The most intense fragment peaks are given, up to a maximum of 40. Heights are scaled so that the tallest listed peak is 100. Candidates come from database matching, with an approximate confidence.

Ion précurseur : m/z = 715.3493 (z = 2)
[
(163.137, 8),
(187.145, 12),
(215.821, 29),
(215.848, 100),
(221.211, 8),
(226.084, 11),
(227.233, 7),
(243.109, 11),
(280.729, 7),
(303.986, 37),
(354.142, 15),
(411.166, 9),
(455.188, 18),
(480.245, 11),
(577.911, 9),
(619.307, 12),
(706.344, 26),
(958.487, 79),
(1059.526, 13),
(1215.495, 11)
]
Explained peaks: 619.31 (y6); 958.49 (y9); 1059.53 (y10); 243.11 (b2); 226.08 (b2-NH3); 354.14 (b3-NH3); 455.19 (b4-NH3); 706.34 (p-H2O²⁺)
Proposed peptide: QNQTPELGEASQK
Confidence in the match: 90%
Share of listed intensity explained: 43%; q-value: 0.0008; Protein match: Transport and Golgi organization protein 1 homolog (MIA3, Q0VC16); Protein positions: 832-844; Organism: Bos taurus; Order not shown by the fragments: Q1-N2, P5-L7, G8-K13

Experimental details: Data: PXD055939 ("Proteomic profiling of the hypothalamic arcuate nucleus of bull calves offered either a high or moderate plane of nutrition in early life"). The sample under study is from Bos taurus. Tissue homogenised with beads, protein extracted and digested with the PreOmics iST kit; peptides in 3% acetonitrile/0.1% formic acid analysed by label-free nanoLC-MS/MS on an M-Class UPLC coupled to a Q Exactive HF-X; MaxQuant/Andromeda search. Experimental condition: material: hypothalamic arcuate nucleus. Digestion enzyme: trypsin. Frag. method: HCD.